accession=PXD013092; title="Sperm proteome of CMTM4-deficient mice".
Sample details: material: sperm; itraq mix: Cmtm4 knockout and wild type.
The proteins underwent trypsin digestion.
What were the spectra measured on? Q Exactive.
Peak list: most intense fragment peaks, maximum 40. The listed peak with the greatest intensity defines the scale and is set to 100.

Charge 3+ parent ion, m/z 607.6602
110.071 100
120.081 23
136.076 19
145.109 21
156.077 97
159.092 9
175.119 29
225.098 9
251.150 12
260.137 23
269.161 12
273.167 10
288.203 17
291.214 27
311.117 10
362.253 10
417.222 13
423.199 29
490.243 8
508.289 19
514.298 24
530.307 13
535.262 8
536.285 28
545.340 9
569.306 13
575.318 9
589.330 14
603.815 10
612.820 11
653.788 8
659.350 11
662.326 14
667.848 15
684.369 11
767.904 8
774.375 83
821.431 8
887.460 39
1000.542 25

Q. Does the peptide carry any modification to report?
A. Yes, this peptide carries an iTRAQ 4-plex tag on the N-terminus.

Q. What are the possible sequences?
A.
  [iTRAQ4plex]-QGSIEDLLHSQVTLH | very high

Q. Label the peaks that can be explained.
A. y1 +H 156.08; y2 +L 269.16; y6 684.37; y7 +H 821.43; b1 +[iTRAQ4plex]-Q 273.17; b3 +GS 417.22; b4 +I 530.31; b5 +E 659.35; b6 +D 774.38; b7 +L 887.46; b8 +L 1000.54; b9^2 +H 569.31; b10^2 +S 612.82; y2-H2O 251.15; b10-H2O^2 603.82; b11-H2O^2 667.85; b13-H2O^2 767.90; int. HS 225.10; immonium H 110.07; cleaved tag 145.11

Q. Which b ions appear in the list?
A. b1, b3, b4, b5, b6, b7, b8, b9 and b10.

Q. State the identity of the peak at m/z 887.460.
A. m/z 887.460 is labelled b7, which refers to the first 7 residues (QGSIEDL), charge 1+.